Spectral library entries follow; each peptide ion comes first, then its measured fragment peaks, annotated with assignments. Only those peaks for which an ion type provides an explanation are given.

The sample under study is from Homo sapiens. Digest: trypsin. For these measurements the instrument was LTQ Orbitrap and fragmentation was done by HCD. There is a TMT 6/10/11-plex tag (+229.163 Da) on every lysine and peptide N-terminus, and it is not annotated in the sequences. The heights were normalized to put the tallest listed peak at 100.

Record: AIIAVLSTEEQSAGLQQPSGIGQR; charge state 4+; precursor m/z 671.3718
(143.118,11%) = AV-CO internal
(171.113,7%) = AV internal
(175.119,18%) = y1
(216.098,7%) = QS internal
(230.170,8%) = whole tag
(231.098,6%) = TE internal
(240.098,10%) = EQ-H2O internal
(241.082,6%) = EE-H2O internal
(257.125,6%) = QQ internal
(258.109,6%) = EQ internal
(259.093,6%) = EE internal
(301.207,10%) = b1
(357.699,9%) = y7^2+
(360.199,14%) = y3
(414.292,24%) = b2
(527.376,38%) = b3
(530.305,11%) = y5
(598.413,100%) = b4
(617.337,19%) = y6
(696.385,6%) = y7-H2O
(697.369,7%) = y7-NH3
(697.481,91%) = b5
(714.390,94%) = y7
(810.565,27%) = b6
(825.423,9%) = y8-NH3
(842.449,17%) = y8
(879.588,6%) = b7-H2O
(897.598,8%) = b7
(953.481,8%) = y9-NH3
(970.510,10%) = y9
(1140.615,11%) = y11
How sure: 99%

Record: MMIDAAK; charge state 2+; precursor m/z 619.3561
(230.170,100%) = whole tag
(333.216,14%) = a1
(361.211,31%) = b1
(376.276,30%) = y1
(447.313,13%) = y2
(492.252,29%) = b2
(518.350,30%) = y3
(577.339,8%) = a3
(605.335,8%) = b3
(633.379,14%) = y4
(720.362,35%) = b4
(746.462,10%) = y5
(791.400,11%) = b5
(862.431,8%) = b6
(877.501,12%) = y6
How sure: 99%

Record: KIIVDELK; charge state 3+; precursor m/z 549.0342
(230.170,100%) = whole tag
(294.218,46%) = b1^2+
(350.760,57%) = b2^2+
(376.276,44%) = y1
(407.302,46%) = b3^2+
(456.837,11%) = b4^2+
(489.361,27%) = y2
(514.350,64%) = b5^2+
(578.872,21%) = b6^2+
(587.429,21%) = b1
(618.403,37%) = y3
(700.513,11%) = b2
(733.430,35%) = y4
(832.498,32%) = y5
(945.583,16%) = y6
(1027.693,15%) = b5
(1058.667,11%) = y7
How sure: 99%

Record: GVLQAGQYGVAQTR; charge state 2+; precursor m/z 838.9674
(112.087,10%) = imm R-NH3
(136.076,29%) = imm Y
(158.093,16%) = y1-NH3
(175.119,48%) = y1
(230.170,89%) = whole tag
(257.126,13%) = QAG internal
(259.141,17%) = y2-NH3
(259.197,13%) = a1
(287.192,70%) = b1
(358.266,73%) = a2
(386.261,100%) = b2
(471.351,13%) = a3
(499.344,60%) = b3
(599.407,17%) = a4
(627.402,79%) = b4
(631.354,17%) = y6
(698.441,46%) = b5
(755.463,18%) = b6
(794.414,10%) = y7
(855.527,10%) = a7
(883.523,31%) = b7
(979.494,34%) = y9
(1046.593,10%) = b8
(1050.533,44%) = y10
(1103.601,35%) = b9
(1178.594,41%) = y11
(1202.678,14%) = b10
(1291.674,46%) = y12
(1390.740,12%) = y13
How sure: 99%

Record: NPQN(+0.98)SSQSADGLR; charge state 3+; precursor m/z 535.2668
(157.061,5%) = SS-H2O internal
(158.093,10%) = y1-NH3
(159.077,5%) = SA internal
(175.072,6%) = SS internal
(175.119,28%) = y1
(216.098,6%) = SQ internal
(226.119,7%) = PQ internal
(230.170,33%) = whole tag
(316.218,13%) = a1
(328.199,5%) = y3-NH3
(344.213,100%) = b1
(345.225,60%) = y3
(441.266,8%) = b2
(460.252,11%) = y4
(531.289,15%) = y5
(541.330,10%) = a3
(569.325,26%) = b3
(618.321,38%) = y6
(667.325,4%) = b4-NH3
(684.352,17%) = b4
(729.354,12%) = y7-NH3
(746.382,6%) = y7
(771.385,8%) = b5
(833.409,8%) = y8
(1035.474,4%) = y10
How sure: 99%